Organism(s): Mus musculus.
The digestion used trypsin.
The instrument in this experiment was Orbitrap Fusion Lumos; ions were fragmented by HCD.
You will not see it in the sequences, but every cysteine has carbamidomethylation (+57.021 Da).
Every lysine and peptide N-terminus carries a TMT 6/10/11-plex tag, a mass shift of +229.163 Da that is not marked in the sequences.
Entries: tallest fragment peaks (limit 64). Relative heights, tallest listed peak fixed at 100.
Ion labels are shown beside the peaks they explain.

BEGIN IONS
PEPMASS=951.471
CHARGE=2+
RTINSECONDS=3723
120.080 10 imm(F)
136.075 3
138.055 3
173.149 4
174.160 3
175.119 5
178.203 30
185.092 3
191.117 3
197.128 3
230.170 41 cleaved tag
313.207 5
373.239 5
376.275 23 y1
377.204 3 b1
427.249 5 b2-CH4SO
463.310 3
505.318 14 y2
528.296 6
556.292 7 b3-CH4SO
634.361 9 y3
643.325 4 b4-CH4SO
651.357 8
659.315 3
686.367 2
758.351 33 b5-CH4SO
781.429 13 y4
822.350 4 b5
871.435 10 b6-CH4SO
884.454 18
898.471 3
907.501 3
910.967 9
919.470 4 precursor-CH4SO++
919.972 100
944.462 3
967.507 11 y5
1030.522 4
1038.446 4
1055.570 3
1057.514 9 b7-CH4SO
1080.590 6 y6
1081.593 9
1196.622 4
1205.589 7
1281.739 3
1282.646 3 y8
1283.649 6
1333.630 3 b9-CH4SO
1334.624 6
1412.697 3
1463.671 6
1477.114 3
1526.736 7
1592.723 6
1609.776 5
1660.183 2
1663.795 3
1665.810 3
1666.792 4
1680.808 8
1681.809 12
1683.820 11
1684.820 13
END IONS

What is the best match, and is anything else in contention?
M[Oxidation]NESDIWFEEK (0.99)